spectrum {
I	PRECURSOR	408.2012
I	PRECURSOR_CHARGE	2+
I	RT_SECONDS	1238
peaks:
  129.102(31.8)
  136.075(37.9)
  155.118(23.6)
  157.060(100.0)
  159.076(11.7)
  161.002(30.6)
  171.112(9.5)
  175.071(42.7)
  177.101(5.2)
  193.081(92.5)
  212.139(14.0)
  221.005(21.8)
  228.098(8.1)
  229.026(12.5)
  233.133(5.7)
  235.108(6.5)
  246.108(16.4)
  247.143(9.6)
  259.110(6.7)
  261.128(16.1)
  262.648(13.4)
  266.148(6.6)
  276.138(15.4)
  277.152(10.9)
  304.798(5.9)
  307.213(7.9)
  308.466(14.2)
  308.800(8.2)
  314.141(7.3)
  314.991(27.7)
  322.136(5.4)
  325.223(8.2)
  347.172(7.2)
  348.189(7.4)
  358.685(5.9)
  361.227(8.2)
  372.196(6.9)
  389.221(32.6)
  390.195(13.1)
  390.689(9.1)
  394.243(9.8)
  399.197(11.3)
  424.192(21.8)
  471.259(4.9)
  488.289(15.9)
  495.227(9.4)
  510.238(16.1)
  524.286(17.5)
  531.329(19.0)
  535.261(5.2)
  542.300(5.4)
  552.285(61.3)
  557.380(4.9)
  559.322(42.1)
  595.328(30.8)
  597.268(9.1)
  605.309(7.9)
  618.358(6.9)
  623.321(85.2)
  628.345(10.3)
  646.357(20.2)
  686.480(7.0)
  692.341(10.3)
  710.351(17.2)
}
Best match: KM[Oxidation]IYASS [99%]
Modified residues: oxidation on M2 | Formula: C35H58N8O12S | Calculated monoisotopic mass: 814.3895 Da | Matched intensity: 55% | Cleavages seen: 5 of 6 | Precursor neutral mass: 814.388 Da
Peaks accounted for:
mz,ion
136.075,immonium Y
175.071,y2-H2O
193.081,y2
212.139,b2-CH4SO
246.108,y3-H2O
259.110,b2-NH3
276.138,b2
322.136,YAS internal
325.223,b3-CH4SO
348.189,IYA internal
361.227,a3
372.196,b3-NH3
389.221,b3
399.197,precursor-H2O++
424.192,M[Oxidation]IY internal
488.289,b4-CH4SO
495.227,M[Oxidation]IYA internal
524.286,a4
535.261,b4-NH3
552.285,b4
559.322,b5-CH4SO
595.328,a5
605.309,b5-H2O
623.321,b5
646.357,b6-CH4SO
692.341,b6-H2O
710.351,b6

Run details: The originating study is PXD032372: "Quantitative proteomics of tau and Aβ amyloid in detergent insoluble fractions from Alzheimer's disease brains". The sample originates from Homo sapiens. Sample details: material: frontal cortex; clinical group: Alzheimer's disease. The proteins underwent Lys-N digestion. How were the spectra acquired? On Orbitrap Eclipse, using HCD.